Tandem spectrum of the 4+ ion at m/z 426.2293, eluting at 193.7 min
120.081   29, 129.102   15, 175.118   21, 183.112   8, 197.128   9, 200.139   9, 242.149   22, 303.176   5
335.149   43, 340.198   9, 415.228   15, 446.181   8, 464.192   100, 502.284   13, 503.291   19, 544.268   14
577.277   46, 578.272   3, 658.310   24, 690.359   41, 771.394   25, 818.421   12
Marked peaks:
175.12 y1 +R
335.15 y2 +C[+57.0215]
464.19 y3 +E
577.28 y4 +L
690.36 y5 +L
818.42 y6 +Q
415.23 b5
544.27 b6 +E
658.31 b7 +N
771.39 b8 +L
446.18 y3-H2O
120.08 b3-H2O²⁺
340.20 b4-H2O
242.15 internal LQ
Match: KGATGENLLQLLEC[+57.0215]R (prob. 0.99)
Modifications: carbamidomethylation on C14
Chemical formula: C71H124N22O24S
Calculated mass: 1700.8880 Da
Precursor error: +0.1 ppm
Share of listed intensity explained: 83%
Residues whose order the peaks leave open: K1-G5

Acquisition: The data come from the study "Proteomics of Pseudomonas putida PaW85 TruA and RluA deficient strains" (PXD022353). Sampled organism(s): Pseudomonas putida KT2440. Sample conditions: strain: PaW85 (KT2440 isogenic); material: whole cells; genotype: truA deletion; medium: M9 glucose + casamino acids; time: mid-log phase. Proteins were proteolysed with trypsin. The spectra were recorded on LTQ Orbitrap XL.